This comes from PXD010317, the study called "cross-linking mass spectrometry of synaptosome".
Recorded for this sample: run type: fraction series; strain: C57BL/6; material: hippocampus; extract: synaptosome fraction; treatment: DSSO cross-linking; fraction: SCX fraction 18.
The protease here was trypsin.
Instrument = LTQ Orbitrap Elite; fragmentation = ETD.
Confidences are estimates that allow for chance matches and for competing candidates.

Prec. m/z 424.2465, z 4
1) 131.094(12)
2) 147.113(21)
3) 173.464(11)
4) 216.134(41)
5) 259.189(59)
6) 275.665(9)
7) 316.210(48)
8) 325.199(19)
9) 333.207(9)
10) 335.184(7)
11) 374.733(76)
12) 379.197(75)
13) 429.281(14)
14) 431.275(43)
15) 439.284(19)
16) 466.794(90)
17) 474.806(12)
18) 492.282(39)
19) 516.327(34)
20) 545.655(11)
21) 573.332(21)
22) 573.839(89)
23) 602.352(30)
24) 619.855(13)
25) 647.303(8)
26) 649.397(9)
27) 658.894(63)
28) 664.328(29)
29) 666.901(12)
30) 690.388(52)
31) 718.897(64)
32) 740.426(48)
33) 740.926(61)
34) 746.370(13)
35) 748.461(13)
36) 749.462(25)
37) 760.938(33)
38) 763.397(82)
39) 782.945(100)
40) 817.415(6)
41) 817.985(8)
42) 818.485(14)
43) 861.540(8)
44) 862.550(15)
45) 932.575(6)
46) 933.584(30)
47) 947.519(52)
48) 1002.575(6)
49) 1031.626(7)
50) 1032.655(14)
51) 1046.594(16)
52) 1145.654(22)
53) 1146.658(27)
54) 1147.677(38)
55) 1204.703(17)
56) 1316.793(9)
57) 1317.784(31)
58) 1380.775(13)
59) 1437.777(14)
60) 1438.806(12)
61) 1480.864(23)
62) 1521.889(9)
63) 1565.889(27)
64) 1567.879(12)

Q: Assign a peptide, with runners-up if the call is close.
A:
1) TPYLGDVAIVVHPGKK - very strong, 99%

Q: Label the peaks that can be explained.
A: 131.094 z_1, 147.113 y_1, 216.134 c_2, 259.189 z_2, 275.665 z_5^2, 316.210 z_3, 325.199 z_6^2, 374.733 z_7^2, 379.197 c_3, 429.281 y_4, 431.275 z_8^2, 466.794 z_9^2, 492.282 c_4, 516.327 z_10^2, 573.839 z_11^2, 602.352 z_12^2, 649.397 z_6, 658.894 z_13^2, 664.328 c_6, 690.388 c_13^2, 718.897 c_14^2, 740.426 z_14^2, 740.926 z_14^2 M+1, 748.461 z_7, 749.462 z_7+1, 763.397 c_7, 782.945 c_15^2, 861.540 z_8, 862.550 z_8+1, 932.575 z_9, 933.584 z_9+1, 947.519 c_9, 1032.655 z_10+1, 1046.594 c_10, 1145.654 c_11, 1146.658 c_11 M+1, 1147.677 z_11+1, 1204.703 z_12+1, 1317.784 z_13+1

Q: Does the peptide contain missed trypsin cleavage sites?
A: 1; cleavage was missed after K15.

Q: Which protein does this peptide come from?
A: Dihydropyrimidinase-related protein 5 (Dpysl5, Q9EQF6), residues 490 to 505.

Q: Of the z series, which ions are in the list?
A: z1, z2, z3, z5, z6, z7, z8, z9, z10, z11, z12, z13 and z14.